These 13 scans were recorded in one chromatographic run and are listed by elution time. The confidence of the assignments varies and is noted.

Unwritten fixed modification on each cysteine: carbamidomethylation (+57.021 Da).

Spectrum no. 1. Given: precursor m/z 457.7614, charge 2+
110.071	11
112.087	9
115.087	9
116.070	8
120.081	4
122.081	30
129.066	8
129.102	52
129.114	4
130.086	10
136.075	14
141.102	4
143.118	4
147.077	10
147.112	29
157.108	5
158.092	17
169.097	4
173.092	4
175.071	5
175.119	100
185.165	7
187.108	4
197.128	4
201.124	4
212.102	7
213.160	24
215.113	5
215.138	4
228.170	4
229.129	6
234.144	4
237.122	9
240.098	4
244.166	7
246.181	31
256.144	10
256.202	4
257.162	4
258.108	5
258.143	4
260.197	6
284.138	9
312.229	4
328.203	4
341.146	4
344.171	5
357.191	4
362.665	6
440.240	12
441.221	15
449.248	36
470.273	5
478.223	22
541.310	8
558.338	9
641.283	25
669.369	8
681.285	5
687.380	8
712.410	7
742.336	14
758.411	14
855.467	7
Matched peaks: 175.119 y1 +R, 558.338 y5, 687.380 y6 +E, 758.411 y7 +A, 357.191 b3 +RAE, 470.273 b4 +L, 541.310 b5 +A, 669.369 b6 +Q, 157.108 y1-H2O, 158.092 y1-NH3, 229.129 y2-NH3, 129.114 a1, 449.248 precursor-NH3²⁺, 112.087 immonium R-NH3
Leading candidate: RAELAQAR [firm]
Elemental formula: C37H67N15O12; Intensity explained: 32%

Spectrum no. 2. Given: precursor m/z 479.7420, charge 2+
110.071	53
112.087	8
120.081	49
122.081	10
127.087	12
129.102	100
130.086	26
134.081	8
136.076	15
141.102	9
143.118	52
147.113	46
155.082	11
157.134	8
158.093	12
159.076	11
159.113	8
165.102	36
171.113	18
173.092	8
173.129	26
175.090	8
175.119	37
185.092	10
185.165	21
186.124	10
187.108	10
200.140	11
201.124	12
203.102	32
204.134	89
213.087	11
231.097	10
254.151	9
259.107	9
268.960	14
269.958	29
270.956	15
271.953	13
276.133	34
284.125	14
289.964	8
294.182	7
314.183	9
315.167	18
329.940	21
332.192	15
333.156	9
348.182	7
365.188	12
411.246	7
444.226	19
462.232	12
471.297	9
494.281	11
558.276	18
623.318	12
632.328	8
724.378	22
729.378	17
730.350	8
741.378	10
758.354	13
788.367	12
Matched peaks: 175.119 y1 +R, 411.246 y3 +HV, 558.276 y4 +M(ox), 788.367 y6 +TE, 171.113 b2 +GL, 158.093 y1-NH3, 494.281 y4-CH4SO, 724.378 y6-CH4SO, 254.151 b3-H2O, 143.118 a2, 110.071 immonium H, 112.087 immonium R-NH3
Leading candidate: GLTEM(ox)HVR [good]
Elemental formula: C39H67N13O13S; Intensity explained: 22%

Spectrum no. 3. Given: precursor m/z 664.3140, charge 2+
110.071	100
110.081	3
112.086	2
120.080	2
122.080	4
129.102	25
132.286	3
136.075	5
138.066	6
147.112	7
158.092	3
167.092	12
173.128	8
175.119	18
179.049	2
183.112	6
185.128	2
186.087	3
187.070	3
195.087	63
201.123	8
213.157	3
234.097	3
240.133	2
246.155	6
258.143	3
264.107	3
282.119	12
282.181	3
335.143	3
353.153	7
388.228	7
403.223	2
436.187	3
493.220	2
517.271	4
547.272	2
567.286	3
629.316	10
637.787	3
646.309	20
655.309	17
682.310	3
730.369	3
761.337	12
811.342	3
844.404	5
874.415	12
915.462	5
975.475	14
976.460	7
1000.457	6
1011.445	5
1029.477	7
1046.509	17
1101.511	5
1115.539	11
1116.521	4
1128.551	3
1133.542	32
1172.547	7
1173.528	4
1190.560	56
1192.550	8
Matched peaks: 175.119 y1 +R, 246.155 y2 +A, 388.228 y4 +AA, 517.271 y5 +E, 646.309 y6 +E, 761.337 y7 +D, 874.415 y8 +L, 975.475 y9 +T, 1046.509 y10 +A, 1133.542 y11 +S, 1190.560 y12 +G, 195.087 b2 +HG, 282.119 b3 +S, 353.153 b4 +A, 567.286 b6 +TL, 682.310 b7 +D, 811.342 b8 +E, 1011.445 b10 +EA, 158.092 y1-NH3, 1029.477 y10-NH3, 1115.539 y11-H2O, 1116.521 y11-NH3, 1172.547 y12-H2O, 1173.528 y12-NH3, 264.107 b3-H2O, 335.143 b4-H2O, 436.187 b5-H2O, 167.092 a2, 655.309 precursor-H2O²⁺, 110.071 immonium H, 112.086 immonium R-NH3
Leading candidate: HGSATLDEEAAAR [firm]
Elemental formula: C53H86N18O22; Intensity explained: 74%

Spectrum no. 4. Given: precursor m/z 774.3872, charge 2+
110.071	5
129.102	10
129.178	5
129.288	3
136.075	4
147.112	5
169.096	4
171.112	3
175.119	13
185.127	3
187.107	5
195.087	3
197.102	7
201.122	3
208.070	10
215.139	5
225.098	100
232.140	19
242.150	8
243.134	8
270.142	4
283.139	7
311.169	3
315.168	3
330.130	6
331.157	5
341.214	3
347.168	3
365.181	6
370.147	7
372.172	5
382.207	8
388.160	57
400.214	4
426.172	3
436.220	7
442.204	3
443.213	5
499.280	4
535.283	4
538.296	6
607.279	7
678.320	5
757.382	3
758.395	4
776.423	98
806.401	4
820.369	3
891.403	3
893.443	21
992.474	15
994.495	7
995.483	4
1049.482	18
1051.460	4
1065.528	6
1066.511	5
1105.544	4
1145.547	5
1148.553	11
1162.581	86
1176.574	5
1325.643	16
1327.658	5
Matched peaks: 175.119 y1 +R, 820.369 y8, 891.403 y9 +A, 992.474 y10 +T, 1049.482 y11 +G, 1148.553 y12 +V, 400.214 b5, 499.280 b6 +V, 283.139 b4-H2O, 382.207 b5-H2O, 538.296 b7-H2O
Leading candidate: AGATVVGTATSEAGAER [good]
Elemental formula: C62H106N20O26; Intensity explained: 13%

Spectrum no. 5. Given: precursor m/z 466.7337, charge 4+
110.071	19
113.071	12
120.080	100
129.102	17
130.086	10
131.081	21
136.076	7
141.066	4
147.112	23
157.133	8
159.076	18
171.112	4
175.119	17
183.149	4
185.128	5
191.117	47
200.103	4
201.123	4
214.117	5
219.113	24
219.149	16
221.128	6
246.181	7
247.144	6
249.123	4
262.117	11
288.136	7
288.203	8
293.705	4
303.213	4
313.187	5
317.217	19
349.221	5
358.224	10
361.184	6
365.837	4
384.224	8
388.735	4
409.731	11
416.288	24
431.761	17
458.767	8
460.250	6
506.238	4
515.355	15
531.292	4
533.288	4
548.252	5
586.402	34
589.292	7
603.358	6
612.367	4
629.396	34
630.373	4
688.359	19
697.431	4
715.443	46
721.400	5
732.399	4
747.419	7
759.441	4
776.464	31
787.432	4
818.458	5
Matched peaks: 175.119 y1 +R, 506.238 y4 +EMA, 548.252 y9²⁺, 365.837 y9³⁺, 113.071 b2-H2O²⁺, 110.071 immonium H
Leading candidate: KNNLDAIHDTVHEMAR [tentative]

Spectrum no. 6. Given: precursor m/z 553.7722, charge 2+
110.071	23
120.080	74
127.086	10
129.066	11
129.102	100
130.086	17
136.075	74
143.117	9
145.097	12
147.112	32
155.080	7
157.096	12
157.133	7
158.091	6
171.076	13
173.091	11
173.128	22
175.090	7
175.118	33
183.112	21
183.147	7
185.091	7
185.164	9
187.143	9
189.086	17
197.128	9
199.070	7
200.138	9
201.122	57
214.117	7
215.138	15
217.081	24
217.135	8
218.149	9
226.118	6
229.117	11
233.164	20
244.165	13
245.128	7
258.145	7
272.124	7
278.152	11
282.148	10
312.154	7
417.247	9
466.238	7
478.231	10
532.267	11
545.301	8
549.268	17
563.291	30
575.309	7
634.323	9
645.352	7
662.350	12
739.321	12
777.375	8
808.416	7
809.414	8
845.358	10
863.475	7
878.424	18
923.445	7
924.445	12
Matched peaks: 147.112 y1 +K, 278.152 y2 +M, 478.231 y4 +AE, 549.268 y5 +A, 662.350 y6 +L, 777.375 y7 +D, 878.424 y8 +T, 229.117 b2 +EV, 129.102 y1-H2O, 130.086 y1-NH3, 312.154 b3-H2O, 201.122 a2
Leading candidate: EVTDLAAEMK [firm]
Elemental formula: C46H79N11O18S; Intensity explained: 30%
Likely also present: TDTATDKDYLDIER/3 at m/z 552.60, with 175.118 y1, 217.081 b2, 532.267 y4, 645.352 y5, 808.416 y6, 923.445 y7

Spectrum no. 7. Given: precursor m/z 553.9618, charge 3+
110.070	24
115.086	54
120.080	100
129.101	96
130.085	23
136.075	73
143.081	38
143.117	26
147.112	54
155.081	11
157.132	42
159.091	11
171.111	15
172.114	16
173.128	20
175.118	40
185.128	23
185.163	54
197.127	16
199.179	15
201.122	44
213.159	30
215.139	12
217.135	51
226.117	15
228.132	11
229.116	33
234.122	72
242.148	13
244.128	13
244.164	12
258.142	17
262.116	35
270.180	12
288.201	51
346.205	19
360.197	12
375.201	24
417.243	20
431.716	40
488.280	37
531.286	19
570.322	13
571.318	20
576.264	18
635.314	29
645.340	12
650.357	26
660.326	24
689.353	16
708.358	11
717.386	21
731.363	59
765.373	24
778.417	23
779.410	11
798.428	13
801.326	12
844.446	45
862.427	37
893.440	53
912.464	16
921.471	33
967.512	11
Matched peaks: 147.112 y1 +K, 346.205 y3 +AQ, 417.243 y4 +A, 488.280 y5 +A, 635.314 y6 +M(ox), 862.427 y8 +NL, 645.340 y12²⁺, 143.081 b2 +AA, 570.322 b6, 798.428 b8 +VE, 912.464 b9 +N, 129.101 y1-H2O, 130.085 y1-NH3, 258.142 y2-NH3, 571.318 y6-CH4SO, 731.363 y7-NH3, 115.086 a2
Leading candidate: AAIDKAVENLM(ox)AAAQK [firm]
Elemental formula: C70H122N20O24S; Intensity explained: 30%

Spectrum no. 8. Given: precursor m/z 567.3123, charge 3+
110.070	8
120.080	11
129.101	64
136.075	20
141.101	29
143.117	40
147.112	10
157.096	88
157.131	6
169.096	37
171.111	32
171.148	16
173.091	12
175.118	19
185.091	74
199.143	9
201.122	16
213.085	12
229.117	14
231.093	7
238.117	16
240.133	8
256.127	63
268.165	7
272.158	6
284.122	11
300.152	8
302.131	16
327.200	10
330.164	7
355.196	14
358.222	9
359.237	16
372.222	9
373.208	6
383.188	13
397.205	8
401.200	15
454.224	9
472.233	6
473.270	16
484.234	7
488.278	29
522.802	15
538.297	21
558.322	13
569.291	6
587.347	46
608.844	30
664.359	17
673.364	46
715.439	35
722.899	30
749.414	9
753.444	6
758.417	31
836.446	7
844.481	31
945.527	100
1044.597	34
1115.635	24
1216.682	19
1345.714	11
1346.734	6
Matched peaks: 175.118 y1 +R, 359.237 y3 +AL, 488.278 y4 +E, 587.347 y5 +V, 715.439 y6 +K, 358.222 y6²⁺, 844.481 y7 +E, 945.527 y8 +T, 473.270 y8²⁺, 1044.597 y9 +V, 522.802 y9²⁺, 1115.635 y10 +A, 558.322 y10²⁺, 1216.682 y11 +T, 608.844 y11²⁺, 1345.714 y12 +E, 673.364 y12²⁺, 722.899 y13²⁺ +V, 758.417 y14²⁺ +A, 538.297 y15³⁺ +P, 185.091 b2 +SP, 256.127 b3 +A, 355.196 b4 +V, 484.234 b5 +E, 664.359 y12-H2O²⁺, 749.414 y14-H2O²⁺, 238.117 b3-H2O, 157.096 a2, 327.200 a4, 141.101 internal-PA-CO, 143.117 internal-AV-CO, 169.096 internal-PA, 171.111 internal-AV, 173.091 internal-TA, 201.122 internal-VT, 229.117 internal-VE, 268.165 internal-PAV, 272.158 internal-TAV, 284.122 internal-ETA-H2O, 300.152 internal-AVE, 302.131 internal-ETA, 330.164 internal-VET, 373.208 internal-TAVT, 397.205 internal-PAVE, 401.200 internal-AVET, 569.291 internal-PAVETA
Leading candidate: SPAVETAVTEKVEALR [firm]
Elemental formula: C73H126N20O26; Intensity explained: 84%

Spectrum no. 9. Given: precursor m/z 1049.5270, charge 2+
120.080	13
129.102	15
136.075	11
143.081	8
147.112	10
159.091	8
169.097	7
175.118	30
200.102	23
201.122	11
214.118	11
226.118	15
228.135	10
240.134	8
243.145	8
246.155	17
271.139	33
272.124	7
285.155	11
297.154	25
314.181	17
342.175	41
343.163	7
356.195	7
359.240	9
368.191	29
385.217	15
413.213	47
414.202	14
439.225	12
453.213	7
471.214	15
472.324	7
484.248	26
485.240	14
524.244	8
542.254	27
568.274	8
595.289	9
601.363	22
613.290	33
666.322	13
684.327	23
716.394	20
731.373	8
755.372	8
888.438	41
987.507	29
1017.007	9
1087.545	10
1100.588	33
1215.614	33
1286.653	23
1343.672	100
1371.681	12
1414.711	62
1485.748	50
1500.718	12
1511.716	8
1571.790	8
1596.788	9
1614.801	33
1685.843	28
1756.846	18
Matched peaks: 175.118 y1 +R, 246.155 y2 +A, 359.240 y3 +I, 472.324 y4 +L, 601.363 y5 +E, 716.394 y6 +D, 888.438 y8 +GD, 987.507 y9 +V, 1100.588 y10 +I, 1215.614 y11 +D, 1286.653 y12 +A, 1343.672 y13 +G, 1414.711 y14 +A, 1485.748 y15 +A, 1614.801 y16 +E, 200.102 b3 +GAA, 271.139 b4 +A, 342.175 b5 +A, 413.213 b6 +A, 484.248 b7 +A, 613.290 b8 +E, 684.327 b9 +A, 755.372 b10 +A, 1596.788 y16-H2O, 666.322 b9-H2O, 243.145 a4, 314.181 a5, 385.217 a6, 143.081 internal-AA, 214.118 internal-AAA, 272.124 internal-AAE, 285.155 internal-AAAA
Leading candidate: GAAAAAAEAAGADIVGDDELIAR [firm]
Elemental formula: C87H144N26O34; Intensity explained: 68%

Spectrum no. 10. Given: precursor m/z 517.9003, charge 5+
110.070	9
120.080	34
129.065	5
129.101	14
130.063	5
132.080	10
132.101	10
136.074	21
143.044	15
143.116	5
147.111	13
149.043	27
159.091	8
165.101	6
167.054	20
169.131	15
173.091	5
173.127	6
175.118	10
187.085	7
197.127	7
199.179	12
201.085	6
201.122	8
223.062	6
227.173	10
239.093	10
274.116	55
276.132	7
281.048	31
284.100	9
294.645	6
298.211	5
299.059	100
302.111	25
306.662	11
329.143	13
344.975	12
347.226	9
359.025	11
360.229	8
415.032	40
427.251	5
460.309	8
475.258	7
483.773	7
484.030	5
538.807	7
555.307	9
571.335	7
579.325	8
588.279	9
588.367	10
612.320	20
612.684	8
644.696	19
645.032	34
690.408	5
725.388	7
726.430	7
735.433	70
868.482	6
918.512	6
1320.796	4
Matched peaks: 175.118 y1 +R, 360.229 y3 +GK, 475.258 y4 +D, 159.091 y4³⁺, 612.320 y5 +H, 306.662 y5²⁺, 725.388 y6 +I, 868.482 y15²⁺, 579.325 y15³⁺, 644.696 y17³⁺ +PV, 227.173 b2 +II, 298.211 b3 +A, 427.251 b4 +E, 555.307 b5 +Q, 199.179 a2, 110.070 immonium H, 645.032 y17³⁺ iso1
Leading candidate: IIAEQVPVIERVEALSLIHDGKR [good]
Elemental formula: C115H197N33O34; Intensity explained: 20%

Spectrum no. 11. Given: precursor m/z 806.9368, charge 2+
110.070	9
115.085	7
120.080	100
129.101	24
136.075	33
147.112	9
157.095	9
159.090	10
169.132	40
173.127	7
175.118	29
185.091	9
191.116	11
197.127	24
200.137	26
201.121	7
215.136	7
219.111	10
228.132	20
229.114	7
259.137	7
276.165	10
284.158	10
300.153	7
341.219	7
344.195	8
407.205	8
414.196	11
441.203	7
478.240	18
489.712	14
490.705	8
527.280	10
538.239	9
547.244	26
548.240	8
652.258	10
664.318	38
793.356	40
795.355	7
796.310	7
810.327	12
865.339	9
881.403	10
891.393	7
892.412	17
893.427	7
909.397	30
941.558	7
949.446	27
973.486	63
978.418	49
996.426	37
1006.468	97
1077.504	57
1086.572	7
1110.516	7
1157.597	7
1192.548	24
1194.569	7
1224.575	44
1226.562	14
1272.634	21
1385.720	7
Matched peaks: 175.118 y1 +R, 973.486 y9, 1086.572 y10 +L, 1157.597 y11 +A, 1272.634 y12 +D, 1385.720 y13 +I, 228.132 b2 +NL, 341.219 b3 +I, 527.280 b5 +DA, 478.240 y9-H2O²⁺, 200.137 a2
Leading candidate: NLIDALPEALATTDR [good]
Elemental formula: C69H117N19O25; Intensity explained: 17%

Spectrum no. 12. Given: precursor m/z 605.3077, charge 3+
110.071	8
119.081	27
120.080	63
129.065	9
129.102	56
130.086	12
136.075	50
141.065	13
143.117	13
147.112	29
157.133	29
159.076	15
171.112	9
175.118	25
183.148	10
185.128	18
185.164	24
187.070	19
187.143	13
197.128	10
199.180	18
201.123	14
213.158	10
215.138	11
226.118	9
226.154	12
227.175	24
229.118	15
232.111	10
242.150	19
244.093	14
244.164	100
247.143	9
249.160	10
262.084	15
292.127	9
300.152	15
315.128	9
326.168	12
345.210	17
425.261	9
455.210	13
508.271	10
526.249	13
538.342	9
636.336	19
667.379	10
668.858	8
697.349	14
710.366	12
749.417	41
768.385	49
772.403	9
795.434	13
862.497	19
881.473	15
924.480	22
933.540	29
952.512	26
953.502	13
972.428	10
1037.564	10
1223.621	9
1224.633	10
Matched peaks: 175.118 y1 +R, 425.261 y3 +IH, 538.342 y4 +I, 667.379 y5 +E, 795.434 y6 +Q, 924.480 y7 +E, 1037.564 y8 +L, 1223.621 y10 +DA, 668.858 y11²⁺ +L, 187.070 b2 +AD, 315.128 b3 +Q, 159.076 a2, 110.071 immonium H, 136.075 immonium Y, 1224.633 y10 iso1
Leading candidate: ADQYLDALEQEIIHR [firm]
Elemental formula: C79H124N22O27; Intensity explained: 19%
Likely also present: NKPLDEALAILQYTPK/3 at m/z 605.34, with 147.112 y1, 244.164 y2, 345.210 y3, 508.271 y4, 697.349 b6, 749.417 y6, 768.385 b7, 862.497 y7

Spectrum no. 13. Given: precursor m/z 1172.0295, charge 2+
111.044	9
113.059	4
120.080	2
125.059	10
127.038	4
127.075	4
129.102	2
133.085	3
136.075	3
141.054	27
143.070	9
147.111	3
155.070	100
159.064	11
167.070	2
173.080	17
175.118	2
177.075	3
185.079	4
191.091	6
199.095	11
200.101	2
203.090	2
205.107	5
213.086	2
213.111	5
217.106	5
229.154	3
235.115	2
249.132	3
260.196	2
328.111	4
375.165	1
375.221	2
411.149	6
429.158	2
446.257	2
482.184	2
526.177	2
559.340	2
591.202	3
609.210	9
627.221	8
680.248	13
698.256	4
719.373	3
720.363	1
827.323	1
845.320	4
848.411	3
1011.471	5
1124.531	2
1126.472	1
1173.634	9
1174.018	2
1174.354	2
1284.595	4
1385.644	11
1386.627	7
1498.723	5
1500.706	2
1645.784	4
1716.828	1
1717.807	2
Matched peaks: 147.111 y1 +K, 260.196 y2 +L, 375.221 y3 +D, 446.257 y4 +A, 559.340 y5 +L, 719.373 y6 +C, 848.411 y7 +E, 1011.471 y8 +Y, 1284.595 y10 +CL, 1385.644 y11 +T, 1498.723 y12 +I, 1645.784 y13 +F, 1716.828 y14 +A, 411.149 b4, 526.177 b5 +D, 627.221 b6 +T, 698.256 b7 +A, 845.320 b8 +F, 129.102 y1-H2O, 609.210 b6-H2O, 680.248 b7-H2O, 827.323 b8-H2O, 328.111 internal-PDD, 375.165 internal-ITC, 429.158 internal-PDDT, 120.080 immonium F, 136.075 immonium Y
Leading candidate: (pyro)-QSPDDTAFITCLYECLADLK [firm]
Elemental formula: C102H155N23O36S2; Intensity explained: 27%

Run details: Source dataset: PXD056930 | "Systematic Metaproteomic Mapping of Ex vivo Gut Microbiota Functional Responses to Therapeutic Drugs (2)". The sample: organism: human gut metagenome; material: feces (ex vivo cultured gut microbiota). Protease: trypsin. Note that the data were acquired on Orbitrap Exploris 480 with HCD fragmentation.